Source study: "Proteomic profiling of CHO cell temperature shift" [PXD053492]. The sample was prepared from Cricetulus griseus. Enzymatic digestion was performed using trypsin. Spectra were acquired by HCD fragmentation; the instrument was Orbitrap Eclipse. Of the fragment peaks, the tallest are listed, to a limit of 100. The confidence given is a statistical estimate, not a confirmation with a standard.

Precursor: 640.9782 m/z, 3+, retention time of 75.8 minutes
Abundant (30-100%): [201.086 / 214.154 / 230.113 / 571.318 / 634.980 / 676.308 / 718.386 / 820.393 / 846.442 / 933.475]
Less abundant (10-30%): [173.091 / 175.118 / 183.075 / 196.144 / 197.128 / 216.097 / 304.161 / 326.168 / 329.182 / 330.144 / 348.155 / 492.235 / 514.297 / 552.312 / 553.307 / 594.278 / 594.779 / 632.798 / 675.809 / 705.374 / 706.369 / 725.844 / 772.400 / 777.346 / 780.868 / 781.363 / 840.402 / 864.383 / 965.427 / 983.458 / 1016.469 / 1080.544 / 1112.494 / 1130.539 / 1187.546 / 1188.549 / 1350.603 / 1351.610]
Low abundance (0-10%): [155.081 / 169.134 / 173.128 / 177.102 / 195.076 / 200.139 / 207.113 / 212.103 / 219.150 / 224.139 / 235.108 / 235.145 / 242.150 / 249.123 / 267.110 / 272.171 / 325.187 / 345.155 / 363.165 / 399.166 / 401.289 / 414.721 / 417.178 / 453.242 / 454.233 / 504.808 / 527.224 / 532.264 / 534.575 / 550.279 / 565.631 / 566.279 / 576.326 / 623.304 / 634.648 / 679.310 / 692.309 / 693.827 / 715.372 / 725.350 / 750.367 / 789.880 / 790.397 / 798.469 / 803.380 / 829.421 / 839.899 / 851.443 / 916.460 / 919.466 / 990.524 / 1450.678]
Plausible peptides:
#1 QITQVYGFYDEC[Carbamidomethyl]LRK isolated at M+1: 90%
Chemical formula: C86H130N22O26S
Calculated monoisotopic mass: 1918.9247 Da
Stretches of unproven order: Q1-I2, T3-Q4, C12-K15
What each peak is: 200.14 = y_3-NH3²⁺, 214.15 = a_2, 224.14 = b_2-H2O, 242.15 = b_2, 325.19 = b_3-H2O, 326.17 = b_3-NH3, 329.18 = TQV internal, 453.24 = b_4-H2O, 454.23 = b_4-NH3, 492.24 = y_7²⁺, 552.31 = b_5-H2O, 553.31 = b_5-NH3, 576.33 = y_4, 594.28 = y_9²⁺, 594.78 = y_9²⁺ iso1, 634.65 = precursor-H2O³⁺, 634.98 = precursor-NH3³⁺, 675.81 = y_10²⁺, 676.31 = y_10²⁺ iso1, 705.37 = y_5, 715.37 = b_6-H2O, 725.35 = y_11²⁺, 772.40 = b_7-H2O, 780.87 = y_12-NH3²⁺, 781.36 = y_12-NH3²⁺ iso1, 790.40 = b_7, 803.38 = y_6-NH3, 820.39 = y_6, 839.90 = y_13²⁺, 840.40 = y_13²⁺ iso1, 919.47 = b_8-H2O, 983.46 = y_7, 1130.54 = y_8, 1187.55 = y_9, 1188.55 = y_9 iso1, 1350.60 = y_10, 1351.61 = y_10 iso1